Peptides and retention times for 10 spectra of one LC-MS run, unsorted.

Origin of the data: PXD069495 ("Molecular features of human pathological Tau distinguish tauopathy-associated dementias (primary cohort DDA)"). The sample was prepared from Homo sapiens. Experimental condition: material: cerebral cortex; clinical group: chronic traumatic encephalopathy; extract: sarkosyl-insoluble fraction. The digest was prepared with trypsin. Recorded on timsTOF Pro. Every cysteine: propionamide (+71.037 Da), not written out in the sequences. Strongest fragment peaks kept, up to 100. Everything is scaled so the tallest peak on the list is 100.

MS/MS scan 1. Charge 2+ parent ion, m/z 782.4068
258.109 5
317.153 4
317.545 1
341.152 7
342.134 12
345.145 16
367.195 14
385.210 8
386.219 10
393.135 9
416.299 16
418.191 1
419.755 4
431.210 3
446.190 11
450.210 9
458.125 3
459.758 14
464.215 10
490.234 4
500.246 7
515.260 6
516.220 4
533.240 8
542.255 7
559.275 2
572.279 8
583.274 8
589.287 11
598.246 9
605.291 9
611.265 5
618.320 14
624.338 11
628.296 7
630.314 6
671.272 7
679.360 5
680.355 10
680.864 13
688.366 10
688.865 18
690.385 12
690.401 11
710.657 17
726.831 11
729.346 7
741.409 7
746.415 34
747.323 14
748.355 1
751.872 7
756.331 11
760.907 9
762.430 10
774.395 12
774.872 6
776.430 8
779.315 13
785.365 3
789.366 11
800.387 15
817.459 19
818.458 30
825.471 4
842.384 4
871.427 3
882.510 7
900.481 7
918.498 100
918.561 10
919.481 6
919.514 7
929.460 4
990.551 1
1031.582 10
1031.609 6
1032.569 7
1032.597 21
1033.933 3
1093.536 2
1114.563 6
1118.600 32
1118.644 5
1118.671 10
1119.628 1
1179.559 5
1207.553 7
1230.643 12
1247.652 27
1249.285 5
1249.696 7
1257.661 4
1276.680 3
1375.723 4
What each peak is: 416.299 [y3], 746.415 [y7], 817.459 [y8], 918.498 [y9], 459.758 [y9^2+], 1031.582 [y10], 1118.600 [y11], 1247.652 [y12], 624.338 [y12^2+], 1375.723 [y13], 688.366 [y13^2+], 446.190 [b4], 900.481 [y9-18], 1230.643 [y12-17], 679.360 [y13-18^2+], 628.296 [b6-18], 729.346 [b7-18], 800.387 [b8-18], 418.191 [a4]
Proposed sequence: STQESLTAGGTDLKR (confidence 99%)
tR = 23.8 min

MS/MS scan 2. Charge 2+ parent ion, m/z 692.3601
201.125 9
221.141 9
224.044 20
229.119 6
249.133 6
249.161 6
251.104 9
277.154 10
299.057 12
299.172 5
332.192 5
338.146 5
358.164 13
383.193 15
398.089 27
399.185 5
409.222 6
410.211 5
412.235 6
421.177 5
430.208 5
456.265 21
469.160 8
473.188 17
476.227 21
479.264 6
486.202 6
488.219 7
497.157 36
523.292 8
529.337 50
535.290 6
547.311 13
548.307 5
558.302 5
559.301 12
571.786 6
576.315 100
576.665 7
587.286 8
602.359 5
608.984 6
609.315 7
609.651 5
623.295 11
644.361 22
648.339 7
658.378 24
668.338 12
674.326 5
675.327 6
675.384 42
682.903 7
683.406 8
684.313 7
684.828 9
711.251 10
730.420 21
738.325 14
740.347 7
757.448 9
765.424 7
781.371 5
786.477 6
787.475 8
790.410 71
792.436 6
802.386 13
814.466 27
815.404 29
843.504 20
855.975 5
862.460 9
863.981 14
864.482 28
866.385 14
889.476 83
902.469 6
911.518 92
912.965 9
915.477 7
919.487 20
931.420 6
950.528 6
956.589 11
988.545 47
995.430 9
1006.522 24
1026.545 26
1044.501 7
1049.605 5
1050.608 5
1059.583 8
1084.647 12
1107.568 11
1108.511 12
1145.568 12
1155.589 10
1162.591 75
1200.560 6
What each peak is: 529.337 [y5], 644.361 [y6], 757.448 [y7], 814.466 [y8], 911.518 [y9], 456.265 [y9^2+], 1026.545 [y10], 1155.589 [y11], 229.119 [b2], 358.164 [b3], 473.188 [b4], 740.347 [b7], 201.125 [a2]
Proposed sequence: DLEDPGIDPSVVK (confidence 99%)
Probably mixed in: YLLEQDFPGM[Oxidation]R (2+), giving 277.154 [b2], 476.227 [y4], 623.295 [y5], 738.325 [y6], 866.385 [y7], 995.430 [y8], 1108.511 [y9]
tR = 57.6 min

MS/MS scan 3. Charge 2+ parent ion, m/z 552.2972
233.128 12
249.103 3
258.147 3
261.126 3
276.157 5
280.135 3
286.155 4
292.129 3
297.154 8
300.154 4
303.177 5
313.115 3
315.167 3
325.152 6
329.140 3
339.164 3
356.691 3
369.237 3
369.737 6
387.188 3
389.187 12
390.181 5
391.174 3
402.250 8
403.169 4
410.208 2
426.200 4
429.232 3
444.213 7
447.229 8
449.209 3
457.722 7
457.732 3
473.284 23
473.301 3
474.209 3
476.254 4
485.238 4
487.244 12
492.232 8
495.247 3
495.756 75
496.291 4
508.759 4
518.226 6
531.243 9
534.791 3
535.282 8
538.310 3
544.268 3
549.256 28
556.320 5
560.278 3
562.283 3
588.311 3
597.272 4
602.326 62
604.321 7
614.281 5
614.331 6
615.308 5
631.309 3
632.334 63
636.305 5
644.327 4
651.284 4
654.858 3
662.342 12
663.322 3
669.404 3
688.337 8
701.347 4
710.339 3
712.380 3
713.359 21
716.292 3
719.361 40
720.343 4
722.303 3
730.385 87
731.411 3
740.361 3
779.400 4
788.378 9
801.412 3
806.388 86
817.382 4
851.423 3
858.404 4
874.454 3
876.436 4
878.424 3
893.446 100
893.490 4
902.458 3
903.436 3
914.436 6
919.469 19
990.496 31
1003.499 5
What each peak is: 303.177 [y2], 402.250 [y3], 473.284 [y4], 602.326 [y5], 730.385 [y6], 893.446 [y7], 447.229 [y7^2+], 990.496 [y8], 495.756 [y8^2+], 631.309 [b5], 801.412 [b7], 286.155 [y2-17], 712.380 [y6-18], 713.359 [y6-17], 356.691 [y6-18^2+], 487.244 [y8-17^2+], 485.238 [b4-17], 614.281 [b5-17], 233.128 [PY-28 internal], 261.126 [PY internal], 292.129 [YQ internal], 300.154 [EAV internal], 518.226 [PYQE internal]
Proposed sequence: LPYQEAVQR (confidence 99%)
tR = 30.1 min

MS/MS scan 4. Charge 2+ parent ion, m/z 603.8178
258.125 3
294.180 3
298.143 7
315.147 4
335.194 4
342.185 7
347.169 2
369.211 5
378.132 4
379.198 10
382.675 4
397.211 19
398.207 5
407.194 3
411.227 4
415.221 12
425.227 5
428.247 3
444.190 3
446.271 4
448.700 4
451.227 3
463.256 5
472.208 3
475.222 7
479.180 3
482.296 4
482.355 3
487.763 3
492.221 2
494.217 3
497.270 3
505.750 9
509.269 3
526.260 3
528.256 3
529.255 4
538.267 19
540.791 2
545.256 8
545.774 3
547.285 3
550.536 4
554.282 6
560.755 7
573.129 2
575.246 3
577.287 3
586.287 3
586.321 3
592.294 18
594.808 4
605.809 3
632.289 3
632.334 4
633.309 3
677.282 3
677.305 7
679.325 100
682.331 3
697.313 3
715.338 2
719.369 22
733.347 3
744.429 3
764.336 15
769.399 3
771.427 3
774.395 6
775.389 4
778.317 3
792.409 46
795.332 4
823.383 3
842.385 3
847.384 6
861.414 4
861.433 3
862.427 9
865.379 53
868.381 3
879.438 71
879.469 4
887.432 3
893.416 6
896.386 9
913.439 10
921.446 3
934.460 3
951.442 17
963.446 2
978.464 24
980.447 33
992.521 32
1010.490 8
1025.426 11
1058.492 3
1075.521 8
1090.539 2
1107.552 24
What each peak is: 335.194 [y3], 463.256 [y4], 592.294 [y5], 679.325 [y6], 792.409 [y7], 879.438 [y8], 992.521 [y9], 1107.552 [y10], 554.282 [y10^2+], 415.221 [b4], 774.395 [y7-18], 775.389 [y7-17], 861.433 [y8-18], 862.427 [y8-17], 487.763 [y9-18^2+], 1090.539 [y10-17], 545.774 [y10-17^2+], 397.211 [b4-18], 594.808 [prec-18^2+]
Proposed sequence: VDLSISEQSTK (confidence 99%)
tR = 34.8 min

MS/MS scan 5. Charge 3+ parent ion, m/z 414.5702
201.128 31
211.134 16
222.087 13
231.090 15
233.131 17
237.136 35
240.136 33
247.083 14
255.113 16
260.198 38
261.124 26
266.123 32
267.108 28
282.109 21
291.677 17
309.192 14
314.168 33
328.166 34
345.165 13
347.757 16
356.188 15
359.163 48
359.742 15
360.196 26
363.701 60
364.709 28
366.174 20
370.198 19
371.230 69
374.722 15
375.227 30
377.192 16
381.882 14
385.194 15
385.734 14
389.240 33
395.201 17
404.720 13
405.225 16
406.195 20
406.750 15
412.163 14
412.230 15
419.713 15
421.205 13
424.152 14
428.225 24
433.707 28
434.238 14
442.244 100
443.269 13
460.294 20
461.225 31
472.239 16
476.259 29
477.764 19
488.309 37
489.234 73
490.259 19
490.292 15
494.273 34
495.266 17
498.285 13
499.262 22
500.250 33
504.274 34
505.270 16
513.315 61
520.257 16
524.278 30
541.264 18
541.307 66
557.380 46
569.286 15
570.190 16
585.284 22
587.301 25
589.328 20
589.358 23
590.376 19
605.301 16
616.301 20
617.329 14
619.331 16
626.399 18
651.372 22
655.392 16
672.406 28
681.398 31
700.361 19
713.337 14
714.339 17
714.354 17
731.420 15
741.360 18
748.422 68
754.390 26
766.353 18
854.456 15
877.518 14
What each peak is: 260.198 [y2], 389.240 [y3], 488.309 [y4], 651.372 [y5], 748.422 [y6], 237.136 [b2], 366.174 [b3], 494.273 [b4], 754.390 [b6], 371.230 [y3-18], 476.259 [b4-18]
Proposed sequence: VHEKPYVELK (confidence 99%)
tR = 16.7 min

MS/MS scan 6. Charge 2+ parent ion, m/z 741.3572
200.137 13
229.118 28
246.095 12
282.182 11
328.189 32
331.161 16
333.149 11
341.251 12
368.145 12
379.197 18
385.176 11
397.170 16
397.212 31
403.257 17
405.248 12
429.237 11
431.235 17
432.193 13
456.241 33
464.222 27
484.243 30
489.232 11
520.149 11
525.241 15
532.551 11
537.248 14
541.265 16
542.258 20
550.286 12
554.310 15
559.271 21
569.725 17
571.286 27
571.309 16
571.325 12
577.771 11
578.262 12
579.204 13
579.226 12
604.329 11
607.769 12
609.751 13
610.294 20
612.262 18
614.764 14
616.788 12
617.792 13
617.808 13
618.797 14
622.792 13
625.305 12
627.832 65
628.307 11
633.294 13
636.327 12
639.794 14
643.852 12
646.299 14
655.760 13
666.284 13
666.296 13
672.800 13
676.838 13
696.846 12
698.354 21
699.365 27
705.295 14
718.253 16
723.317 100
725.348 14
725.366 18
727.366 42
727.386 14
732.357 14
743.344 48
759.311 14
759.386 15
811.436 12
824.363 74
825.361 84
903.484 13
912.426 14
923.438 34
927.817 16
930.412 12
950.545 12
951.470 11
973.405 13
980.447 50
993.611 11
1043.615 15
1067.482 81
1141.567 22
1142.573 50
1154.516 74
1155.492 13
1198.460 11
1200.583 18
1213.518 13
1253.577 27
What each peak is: 464.222 [y4], 666.296 [y6], 723.317 [y7], 824.363 [y8], 923.438 [y9], 980.447 [y10], 1067.482 [y11], 1154.516 [y12], 577.771 [y12^2+], 1253.577 [y13], 676.838 [y14^2+], 229.118 [b2], 328.189 [b3], 559.271 [b6], 759.386 [b8], 705.295 [y7-18], 525.241 [y11-18^2+], 397.212 [b4-18], 484.243 [b5-18], 541.265 [b6-18], 732.357 [prec-18^2+], 331.161 [VSSG internal]
Proposed sequence: EVVSSGVTGAMDMAK (confidence 99%)
tR = 49.7 min

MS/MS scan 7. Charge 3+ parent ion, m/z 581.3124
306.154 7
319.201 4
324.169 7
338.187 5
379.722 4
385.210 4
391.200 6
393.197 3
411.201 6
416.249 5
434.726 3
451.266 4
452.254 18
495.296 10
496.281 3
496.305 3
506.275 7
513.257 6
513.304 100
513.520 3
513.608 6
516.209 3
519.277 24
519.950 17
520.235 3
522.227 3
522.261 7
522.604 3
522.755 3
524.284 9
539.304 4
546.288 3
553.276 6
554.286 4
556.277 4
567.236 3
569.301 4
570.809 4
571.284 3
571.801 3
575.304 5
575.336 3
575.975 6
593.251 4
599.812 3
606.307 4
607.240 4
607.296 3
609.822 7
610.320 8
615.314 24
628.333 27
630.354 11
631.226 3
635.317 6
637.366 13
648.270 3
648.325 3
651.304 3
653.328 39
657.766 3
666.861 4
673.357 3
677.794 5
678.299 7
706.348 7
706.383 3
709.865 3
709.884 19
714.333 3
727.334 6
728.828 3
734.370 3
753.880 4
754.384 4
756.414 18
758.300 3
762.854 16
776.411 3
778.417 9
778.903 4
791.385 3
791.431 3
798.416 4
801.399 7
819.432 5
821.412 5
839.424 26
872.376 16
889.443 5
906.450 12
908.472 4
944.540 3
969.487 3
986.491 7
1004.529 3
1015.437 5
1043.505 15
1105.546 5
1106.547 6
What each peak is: 319.201 [y3], 416.249 [y4], 513.304 [y5], 628.333 [y6], 756.414 [y7], 452.254 [y8^2+], 1105.546 [y10], 553.276 [y10^2+], 609.822 [y11^2+], 709.884 [y13^2+], 778.417 [y14^2+], 519.277 [y14^3+], 324.169 [b3], 411.201 [b4], 524.284 [b5], 637.366 [b6], 839.424 [b8], 986.491 [b9], 615.314 [b11^2+], 798.416 [b15^2+], 495.296 [y5-18], 496.281 [y5-17], 610.320 [y6-18], 819.432 [y15-17^2+], 306.154 [b3-18], 506.275 [b5-18], 706.383 [b7-18], 821.412 [b8-18], 606.307 [b11-18^2+], 753.880 [b14-18^2+], 754.384 [b14-17^2+], 575.304 [prec-18^3+], 391.200 [DFK internal], 451.266 [HSLI internal], 1106.547 [y10 isotope]
Proposed sequence: SVHSLISDFKDPPTAK (confidence 99%)
tR = 44.5 min

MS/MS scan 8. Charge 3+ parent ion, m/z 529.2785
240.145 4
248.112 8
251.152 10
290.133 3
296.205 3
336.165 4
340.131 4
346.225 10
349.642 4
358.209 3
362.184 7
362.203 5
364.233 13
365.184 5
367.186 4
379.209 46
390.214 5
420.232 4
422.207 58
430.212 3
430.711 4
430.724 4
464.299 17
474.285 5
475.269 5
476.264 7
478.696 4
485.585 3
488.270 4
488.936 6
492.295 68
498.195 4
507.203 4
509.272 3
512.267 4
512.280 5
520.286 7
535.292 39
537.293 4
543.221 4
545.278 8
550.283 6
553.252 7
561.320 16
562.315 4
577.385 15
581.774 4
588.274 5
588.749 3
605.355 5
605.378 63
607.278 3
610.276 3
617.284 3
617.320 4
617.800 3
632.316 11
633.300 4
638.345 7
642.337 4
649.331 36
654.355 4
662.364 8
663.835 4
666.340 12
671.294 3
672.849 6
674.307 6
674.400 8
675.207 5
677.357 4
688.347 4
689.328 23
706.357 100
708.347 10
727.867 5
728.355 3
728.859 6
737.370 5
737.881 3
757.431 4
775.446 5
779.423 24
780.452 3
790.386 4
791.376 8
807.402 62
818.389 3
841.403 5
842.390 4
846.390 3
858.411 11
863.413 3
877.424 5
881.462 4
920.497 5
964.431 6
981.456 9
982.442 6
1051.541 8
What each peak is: 422.207 [y3], 535.292 [y4], 649.331 [y5], 706.357 [y6], 807.402 [y7], 981.456 [y8], 672.849 [y11^2+], 379.209 [b3], 492.295 [b4], 605.378 [b5], 779.423 [b6], 390.214 [b6^2+], 1051.541 [b9], 632.316 [y5-17], 688.347 [y6-18], 689.328 [y6-17], 790.386 [y7-17], 964.431 [y8-17], 663.835 [y11-18^2+], 727.867 [y12-18^2+], 728.355 [y12-17^2+], 362.184 [b3-17], 474.285 [b4-18], 475.269 [b4-17], 464.299 [a4], 577.385 [a5], 251.152 [HI internal], 364.233 [HIL internal], 728.859 [y12-17^2+ isotope]
Proposed sequence: IQHILCTGNLCTK (confidence 99%)
tR = 36.6 min

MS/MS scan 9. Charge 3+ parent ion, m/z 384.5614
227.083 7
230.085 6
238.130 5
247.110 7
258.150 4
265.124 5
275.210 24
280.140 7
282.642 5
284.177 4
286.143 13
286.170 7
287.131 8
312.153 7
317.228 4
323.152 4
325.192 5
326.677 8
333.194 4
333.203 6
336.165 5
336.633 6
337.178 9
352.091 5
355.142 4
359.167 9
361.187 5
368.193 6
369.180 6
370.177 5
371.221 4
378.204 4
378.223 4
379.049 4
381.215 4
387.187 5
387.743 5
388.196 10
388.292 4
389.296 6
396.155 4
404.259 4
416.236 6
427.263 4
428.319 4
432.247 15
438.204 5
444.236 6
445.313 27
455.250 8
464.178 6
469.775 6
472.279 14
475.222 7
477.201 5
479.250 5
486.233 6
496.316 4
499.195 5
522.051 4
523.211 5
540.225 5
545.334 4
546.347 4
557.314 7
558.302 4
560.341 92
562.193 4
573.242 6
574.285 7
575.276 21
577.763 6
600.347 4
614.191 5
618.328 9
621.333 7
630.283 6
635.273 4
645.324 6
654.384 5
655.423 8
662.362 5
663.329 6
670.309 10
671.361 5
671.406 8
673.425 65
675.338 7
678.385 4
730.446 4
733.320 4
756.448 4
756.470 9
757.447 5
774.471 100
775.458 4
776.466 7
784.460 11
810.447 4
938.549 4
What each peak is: 275.210 [y2], 388.292 [y3], 445.313 [y4], 560.341 [y5], 673.425 [y6], 774.471 [y7], 387.743 [y7^2+], 378.204 [b3], 479.250 [b4], 756.470 [y7-18], 757.447 [y7-17], 286.143 [IDG internal], 387.187 [TIDG internal]
Proposed sequence: TIYTIDGLKK (confidence 99%)
tR = 35.9 min

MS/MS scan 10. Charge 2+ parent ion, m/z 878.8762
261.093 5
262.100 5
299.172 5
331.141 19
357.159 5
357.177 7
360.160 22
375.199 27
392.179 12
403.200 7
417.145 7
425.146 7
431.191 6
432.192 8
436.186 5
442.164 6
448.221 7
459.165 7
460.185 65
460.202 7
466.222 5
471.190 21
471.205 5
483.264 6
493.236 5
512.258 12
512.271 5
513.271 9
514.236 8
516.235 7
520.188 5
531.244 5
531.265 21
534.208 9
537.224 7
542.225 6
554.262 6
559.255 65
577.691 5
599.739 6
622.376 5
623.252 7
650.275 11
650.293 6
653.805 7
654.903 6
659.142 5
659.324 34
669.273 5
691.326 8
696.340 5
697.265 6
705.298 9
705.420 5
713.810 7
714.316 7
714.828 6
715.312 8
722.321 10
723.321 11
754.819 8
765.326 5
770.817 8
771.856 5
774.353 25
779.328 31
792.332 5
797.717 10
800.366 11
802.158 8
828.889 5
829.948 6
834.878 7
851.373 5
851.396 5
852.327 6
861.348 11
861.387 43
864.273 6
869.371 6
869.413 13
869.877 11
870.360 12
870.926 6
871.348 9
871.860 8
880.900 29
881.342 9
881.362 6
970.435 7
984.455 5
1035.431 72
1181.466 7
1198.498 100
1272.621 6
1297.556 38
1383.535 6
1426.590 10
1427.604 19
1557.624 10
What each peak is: 375.199 [y3], 512.258 [y4], 659.324 [y5], 774.353 [y6], 861.387 [y7], 431.191 [y7^2+], 1035.431 [y8], 1198.498 [y9], 1297.556 [y10], 1426.590 [y11], 713.810 [y11^2+], 1557.624 [y12], 779.328 [y12^2+], 331.141 [b3], 460.185 [b4], 559.255 [b5], 722.321 [b6], 1181.466 [y9-17], 770.817 [y12-17^2+], 542.225 [b5-17], 705.298 [b6-17], 432.192 [a4], 869.877 [prec-18^2+], 870.360 [prec-17^2+], 360.160 [MEV internal], 392.179 [EVY internal], 425.146 [YCS internal], 714.316 [y11^2+ isotope]
Proposed sequence: AQMEVYCSDFHAER (confidence 99%)
tR = 39.1 min